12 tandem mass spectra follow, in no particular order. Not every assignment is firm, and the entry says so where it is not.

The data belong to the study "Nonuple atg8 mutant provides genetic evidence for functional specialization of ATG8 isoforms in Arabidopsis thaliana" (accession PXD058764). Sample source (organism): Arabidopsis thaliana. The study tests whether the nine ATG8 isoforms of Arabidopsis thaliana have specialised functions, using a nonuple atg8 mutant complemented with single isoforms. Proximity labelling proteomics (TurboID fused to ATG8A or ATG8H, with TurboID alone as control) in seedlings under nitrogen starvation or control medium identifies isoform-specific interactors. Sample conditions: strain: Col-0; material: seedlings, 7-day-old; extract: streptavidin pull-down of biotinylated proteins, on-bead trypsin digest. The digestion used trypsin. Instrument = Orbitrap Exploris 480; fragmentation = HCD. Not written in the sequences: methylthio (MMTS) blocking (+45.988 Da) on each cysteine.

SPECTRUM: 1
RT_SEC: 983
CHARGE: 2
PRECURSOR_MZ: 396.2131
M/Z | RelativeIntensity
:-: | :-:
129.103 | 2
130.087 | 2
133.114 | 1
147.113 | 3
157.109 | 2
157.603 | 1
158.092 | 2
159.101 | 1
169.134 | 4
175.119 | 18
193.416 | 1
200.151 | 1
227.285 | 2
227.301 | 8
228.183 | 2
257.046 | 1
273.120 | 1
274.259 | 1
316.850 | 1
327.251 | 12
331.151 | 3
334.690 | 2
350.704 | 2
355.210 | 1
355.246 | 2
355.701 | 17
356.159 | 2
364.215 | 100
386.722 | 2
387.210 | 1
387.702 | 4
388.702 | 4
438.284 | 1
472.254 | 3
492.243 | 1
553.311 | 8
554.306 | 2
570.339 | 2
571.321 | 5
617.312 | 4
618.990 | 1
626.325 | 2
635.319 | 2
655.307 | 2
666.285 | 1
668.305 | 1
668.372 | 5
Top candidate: no peptide assigned

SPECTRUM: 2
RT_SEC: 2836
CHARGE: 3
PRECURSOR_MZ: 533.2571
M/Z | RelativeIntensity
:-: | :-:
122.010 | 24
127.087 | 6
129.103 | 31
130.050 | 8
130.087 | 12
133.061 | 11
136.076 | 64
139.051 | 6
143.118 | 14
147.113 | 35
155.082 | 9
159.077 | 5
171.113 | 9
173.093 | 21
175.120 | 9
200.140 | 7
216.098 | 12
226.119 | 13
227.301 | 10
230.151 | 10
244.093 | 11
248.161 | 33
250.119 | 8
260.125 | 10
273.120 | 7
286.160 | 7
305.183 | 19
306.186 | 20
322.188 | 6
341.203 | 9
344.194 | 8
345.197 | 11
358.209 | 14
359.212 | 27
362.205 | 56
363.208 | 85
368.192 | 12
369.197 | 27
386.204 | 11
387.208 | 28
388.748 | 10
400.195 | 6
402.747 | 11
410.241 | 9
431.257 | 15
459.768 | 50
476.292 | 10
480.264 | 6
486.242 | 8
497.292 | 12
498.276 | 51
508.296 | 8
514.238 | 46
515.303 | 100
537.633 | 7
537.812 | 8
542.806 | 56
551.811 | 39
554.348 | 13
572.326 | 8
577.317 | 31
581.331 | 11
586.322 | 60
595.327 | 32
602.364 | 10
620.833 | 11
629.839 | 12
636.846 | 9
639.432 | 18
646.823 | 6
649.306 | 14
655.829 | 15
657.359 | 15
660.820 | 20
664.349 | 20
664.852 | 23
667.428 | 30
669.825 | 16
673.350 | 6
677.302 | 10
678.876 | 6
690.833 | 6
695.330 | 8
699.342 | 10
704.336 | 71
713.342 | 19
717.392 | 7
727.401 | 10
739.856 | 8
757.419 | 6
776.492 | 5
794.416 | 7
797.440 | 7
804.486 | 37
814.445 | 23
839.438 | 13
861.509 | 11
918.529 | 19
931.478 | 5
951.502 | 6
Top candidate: no confident match

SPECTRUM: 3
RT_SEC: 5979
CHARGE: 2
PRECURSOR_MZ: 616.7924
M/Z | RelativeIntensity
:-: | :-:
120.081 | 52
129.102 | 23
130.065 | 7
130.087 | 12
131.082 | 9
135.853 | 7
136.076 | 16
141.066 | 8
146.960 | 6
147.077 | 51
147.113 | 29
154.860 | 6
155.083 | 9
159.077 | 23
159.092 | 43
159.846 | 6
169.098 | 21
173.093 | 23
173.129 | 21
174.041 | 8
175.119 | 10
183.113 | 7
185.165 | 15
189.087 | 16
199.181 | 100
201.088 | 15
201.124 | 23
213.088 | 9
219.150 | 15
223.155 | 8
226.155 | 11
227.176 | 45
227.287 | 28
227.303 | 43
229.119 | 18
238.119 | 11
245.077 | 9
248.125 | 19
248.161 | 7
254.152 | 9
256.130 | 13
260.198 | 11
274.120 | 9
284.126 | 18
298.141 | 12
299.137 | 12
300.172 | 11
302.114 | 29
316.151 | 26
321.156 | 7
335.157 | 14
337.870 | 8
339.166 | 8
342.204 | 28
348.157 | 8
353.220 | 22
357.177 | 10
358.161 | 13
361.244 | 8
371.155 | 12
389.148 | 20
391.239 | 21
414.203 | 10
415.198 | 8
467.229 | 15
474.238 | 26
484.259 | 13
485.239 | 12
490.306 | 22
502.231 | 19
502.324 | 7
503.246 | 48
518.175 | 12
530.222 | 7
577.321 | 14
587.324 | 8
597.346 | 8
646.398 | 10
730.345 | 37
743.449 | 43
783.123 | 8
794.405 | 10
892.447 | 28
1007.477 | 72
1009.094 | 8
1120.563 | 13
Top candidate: unknown

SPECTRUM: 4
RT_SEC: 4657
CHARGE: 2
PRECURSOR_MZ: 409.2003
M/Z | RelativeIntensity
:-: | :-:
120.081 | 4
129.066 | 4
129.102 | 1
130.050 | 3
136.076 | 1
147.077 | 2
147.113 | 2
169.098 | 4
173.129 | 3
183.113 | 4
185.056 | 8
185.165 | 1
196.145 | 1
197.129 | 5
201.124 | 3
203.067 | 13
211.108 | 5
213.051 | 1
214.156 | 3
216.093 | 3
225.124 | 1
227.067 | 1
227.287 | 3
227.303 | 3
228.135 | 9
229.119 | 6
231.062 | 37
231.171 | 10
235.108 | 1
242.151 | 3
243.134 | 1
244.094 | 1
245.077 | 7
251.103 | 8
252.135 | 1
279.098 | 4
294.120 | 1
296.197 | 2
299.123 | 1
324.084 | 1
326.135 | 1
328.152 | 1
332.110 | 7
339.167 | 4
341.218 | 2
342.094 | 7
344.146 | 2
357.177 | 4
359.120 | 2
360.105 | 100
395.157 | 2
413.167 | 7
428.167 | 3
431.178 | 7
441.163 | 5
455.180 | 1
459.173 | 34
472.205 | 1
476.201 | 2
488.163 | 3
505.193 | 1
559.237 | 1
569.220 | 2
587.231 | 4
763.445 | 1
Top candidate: not identified

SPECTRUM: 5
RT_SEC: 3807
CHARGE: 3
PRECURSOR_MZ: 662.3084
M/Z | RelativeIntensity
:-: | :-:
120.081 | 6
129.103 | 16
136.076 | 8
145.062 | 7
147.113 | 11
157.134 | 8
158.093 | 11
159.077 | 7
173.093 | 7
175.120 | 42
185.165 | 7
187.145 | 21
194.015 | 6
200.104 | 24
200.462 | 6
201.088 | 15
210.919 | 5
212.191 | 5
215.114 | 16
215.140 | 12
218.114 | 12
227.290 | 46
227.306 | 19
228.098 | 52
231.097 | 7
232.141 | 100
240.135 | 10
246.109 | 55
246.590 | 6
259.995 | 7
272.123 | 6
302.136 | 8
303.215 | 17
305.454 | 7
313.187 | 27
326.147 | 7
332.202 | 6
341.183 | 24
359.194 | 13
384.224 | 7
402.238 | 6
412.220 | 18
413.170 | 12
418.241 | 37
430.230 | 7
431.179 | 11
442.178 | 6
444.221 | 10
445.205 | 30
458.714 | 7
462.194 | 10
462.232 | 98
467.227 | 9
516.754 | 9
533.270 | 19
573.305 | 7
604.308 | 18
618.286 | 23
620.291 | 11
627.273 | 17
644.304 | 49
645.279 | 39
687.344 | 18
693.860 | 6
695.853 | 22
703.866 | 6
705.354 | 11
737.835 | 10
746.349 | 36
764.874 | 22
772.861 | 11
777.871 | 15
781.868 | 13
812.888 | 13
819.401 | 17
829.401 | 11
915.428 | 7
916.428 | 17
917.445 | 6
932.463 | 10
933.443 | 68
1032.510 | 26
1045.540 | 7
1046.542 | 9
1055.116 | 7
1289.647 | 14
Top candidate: unassigned

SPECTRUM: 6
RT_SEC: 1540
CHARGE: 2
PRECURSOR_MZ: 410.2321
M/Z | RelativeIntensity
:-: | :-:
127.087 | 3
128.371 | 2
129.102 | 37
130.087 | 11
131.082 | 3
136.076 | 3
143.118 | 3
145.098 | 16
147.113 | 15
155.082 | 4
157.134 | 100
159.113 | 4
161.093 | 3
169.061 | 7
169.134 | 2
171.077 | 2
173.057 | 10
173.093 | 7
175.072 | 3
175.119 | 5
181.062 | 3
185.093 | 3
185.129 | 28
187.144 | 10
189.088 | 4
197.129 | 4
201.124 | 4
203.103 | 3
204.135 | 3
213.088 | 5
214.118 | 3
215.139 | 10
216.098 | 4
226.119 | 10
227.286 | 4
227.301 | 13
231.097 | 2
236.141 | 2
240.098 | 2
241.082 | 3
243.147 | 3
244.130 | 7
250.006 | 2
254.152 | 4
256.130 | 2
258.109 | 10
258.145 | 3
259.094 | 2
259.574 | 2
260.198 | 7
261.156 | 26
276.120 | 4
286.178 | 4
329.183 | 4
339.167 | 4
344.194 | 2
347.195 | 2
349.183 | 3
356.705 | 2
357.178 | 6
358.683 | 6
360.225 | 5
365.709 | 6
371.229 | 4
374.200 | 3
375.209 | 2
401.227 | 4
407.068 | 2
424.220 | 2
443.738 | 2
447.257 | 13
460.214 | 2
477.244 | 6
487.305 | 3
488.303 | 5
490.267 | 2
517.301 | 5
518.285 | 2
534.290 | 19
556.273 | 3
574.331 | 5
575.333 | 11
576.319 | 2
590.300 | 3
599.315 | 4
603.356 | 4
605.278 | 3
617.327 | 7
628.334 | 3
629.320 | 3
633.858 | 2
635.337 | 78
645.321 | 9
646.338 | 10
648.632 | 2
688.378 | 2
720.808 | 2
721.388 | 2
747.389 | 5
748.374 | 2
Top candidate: ALTSSVNK 95%
Formula: C34H62N10O13
Cleavages seen: 6 of 7
Assigned peaks: 147.113 [y1 +K]; 261.156 [y2 +N]; 360.225 [y3 +V]; 447.257 [y4 +S]; 534.290 [y5 +S]; 635.337 [y6 +T]; 185.129 [b2 +AL]; 286.178 [b3 +T]; 129.102 [y1-18]; 130.087 [y1-17]; 243.147 [y2-18]; 244.130 [y2-17]; 617.327 [y6-18]; 365.709 [y7-18^2]; 157.134 [a2]; 401.227 [parent-18^2]; 161.093 [int. TS-28]; 171.077 [int. TS-18]; 175.072 [int. SS]; 187.144 [int. LT-28]; 189.088 [int. TS]; 197.129 [int. LT-18]; 214.118 [int. VN]; 215.139 [int. LT]; 258.109 [int. TSS-18]; 276.120 [int. TSS]

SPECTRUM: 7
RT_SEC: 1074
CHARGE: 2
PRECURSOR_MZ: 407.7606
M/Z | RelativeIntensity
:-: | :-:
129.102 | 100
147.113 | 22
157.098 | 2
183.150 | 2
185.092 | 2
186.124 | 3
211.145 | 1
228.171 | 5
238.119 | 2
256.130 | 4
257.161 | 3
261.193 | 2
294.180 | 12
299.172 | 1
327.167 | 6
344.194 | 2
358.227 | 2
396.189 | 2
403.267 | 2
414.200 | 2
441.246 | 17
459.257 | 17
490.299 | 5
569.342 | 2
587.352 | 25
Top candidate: VKPKSQK 85%; or other 15%
Formula: C36H67N11O10
Cleavages seen: 4 of 6
Assigned peaks: 147.113 [y1 +K]; 490.299 [y4 +KSQ]; 587.352 [y5 +P]; 294.180 [y5^2]; 358.227 [y6^2 +K]; 228.171 [b2 +VK]; 129.102 [y1-18]; 257.161 [y2-18]; 344.194 [y3-18]; 569.342 [y5-18]; 211.145 [b2-17]; 441.246 [int. PKSQ]

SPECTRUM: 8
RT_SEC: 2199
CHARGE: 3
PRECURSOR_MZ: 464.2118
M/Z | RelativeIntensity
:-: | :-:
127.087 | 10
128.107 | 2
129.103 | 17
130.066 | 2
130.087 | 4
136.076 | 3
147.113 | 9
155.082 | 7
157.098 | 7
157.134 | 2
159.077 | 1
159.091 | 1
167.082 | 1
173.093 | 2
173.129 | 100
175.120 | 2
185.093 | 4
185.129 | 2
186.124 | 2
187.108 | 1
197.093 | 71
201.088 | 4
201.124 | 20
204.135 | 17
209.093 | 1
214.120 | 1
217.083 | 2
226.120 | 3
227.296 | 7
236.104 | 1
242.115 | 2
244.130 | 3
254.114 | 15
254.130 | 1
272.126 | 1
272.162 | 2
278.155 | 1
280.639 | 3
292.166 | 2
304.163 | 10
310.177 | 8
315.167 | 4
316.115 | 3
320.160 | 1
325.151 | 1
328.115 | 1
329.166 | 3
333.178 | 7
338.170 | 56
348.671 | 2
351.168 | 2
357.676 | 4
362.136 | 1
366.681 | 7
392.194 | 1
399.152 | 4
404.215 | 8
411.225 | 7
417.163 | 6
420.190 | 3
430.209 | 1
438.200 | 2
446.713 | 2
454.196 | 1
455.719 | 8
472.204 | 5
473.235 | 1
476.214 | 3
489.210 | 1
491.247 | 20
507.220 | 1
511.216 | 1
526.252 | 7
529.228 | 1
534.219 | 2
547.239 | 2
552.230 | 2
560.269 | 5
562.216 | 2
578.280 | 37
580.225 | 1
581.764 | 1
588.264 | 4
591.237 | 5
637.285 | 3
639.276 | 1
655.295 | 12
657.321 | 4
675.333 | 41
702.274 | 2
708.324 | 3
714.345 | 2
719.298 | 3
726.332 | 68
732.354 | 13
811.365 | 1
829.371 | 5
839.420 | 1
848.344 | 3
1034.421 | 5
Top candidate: LDKWEQDGDER 90%
Formula: C58H87N17O23
Cleavages seen: 9 of 10
Assigned peaks: 175.120 [y1 +R]; 304.163 [y2 +E]; 476.214 [y4 +GD]; 591.237 [y5 +D]; 719.298 [y6 +Q]; 848.344 [y7 +E]; 1034.421 [y8 +W]; 581.764 [y9^2 +K]; 639.276 [y10^2 +D]; 702.274 [y6-17]; 201.124 [a2]; 159.091 [imm W]

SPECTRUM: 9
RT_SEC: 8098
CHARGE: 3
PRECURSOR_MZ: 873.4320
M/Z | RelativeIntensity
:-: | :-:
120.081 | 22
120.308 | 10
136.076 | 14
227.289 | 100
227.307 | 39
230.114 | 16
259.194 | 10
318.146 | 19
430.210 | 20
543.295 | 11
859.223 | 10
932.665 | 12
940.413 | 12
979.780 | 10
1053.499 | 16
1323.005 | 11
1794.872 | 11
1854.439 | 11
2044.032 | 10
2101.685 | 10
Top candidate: none found

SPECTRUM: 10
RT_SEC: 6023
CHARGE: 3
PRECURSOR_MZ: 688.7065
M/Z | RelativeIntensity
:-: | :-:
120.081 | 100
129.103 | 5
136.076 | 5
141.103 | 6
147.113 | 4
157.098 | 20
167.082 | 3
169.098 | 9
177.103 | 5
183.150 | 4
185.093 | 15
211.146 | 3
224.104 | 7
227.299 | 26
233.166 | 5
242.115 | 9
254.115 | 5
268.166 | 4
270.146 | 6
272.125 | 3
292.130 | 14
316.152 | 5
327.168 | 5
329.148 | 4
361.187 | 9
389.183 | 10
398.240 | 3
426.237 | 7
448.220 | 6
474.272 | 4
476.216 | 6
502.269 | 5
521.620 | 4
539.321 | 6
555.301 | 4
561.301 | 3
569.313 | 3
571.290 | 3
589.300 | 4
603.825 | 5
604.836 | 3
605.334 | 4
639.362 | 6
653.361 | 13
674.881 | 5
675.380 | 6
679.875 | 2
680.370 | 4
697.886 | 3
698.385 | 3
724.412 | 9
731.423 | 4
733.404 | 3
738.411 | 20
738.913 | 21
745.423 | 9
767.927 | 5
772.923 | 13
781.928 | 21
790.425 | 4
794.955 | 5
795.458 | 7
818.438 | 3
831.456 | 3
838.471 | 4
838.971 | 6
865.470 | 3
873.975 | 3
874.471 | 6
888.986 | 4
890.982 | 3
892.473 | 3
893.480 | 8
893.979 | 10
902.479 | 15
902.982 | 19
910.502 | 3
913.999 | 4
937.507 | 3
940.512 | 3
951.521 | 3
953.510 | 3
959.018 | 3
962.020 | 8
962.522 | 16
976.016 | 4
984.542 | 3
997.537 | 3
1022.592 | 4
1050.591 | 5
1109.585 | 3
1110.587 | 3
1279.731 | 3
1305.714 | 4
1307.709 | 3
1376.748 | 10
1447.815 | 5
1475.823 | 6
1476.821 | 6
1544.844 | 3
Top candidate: none found

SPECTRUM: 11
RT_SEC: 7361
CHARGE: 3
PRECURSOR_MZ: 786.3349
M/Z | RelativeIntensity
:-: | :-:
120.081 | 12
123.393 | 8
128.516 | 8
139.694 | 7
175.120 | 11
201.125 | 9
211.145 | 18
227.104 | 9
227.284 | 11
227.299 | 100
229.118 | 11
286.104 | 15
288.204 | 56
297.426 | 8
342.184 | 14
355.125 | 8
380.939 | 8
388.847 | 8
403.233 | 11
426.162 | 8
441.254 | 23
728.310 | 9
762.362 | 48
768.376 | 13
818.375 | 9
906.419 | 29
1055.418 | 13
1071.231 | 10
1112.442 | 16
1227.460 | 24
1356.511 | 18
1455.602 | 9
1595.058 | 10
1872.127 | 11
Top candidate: unassigned

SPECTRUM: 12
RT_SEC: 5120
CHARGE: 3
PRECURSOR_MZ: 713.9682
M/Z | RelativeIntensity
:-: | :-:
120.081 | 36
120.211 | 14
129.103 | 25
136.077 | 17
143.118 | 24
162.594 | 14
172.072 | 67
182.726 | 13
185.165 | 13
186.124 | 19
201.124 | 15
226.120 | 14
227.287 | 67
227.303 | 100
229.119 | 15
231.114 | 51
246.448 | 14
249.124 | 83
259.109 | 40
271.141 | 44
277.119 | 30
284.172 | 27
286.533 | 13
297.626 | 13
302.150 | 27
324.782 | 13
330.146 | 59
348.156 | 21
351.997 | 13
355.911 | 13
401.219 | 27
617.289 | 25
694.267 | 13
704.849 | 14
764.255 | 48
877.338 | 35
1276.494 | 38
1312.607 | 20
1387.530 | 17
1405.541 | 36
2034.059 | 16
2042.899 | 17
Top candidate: unknown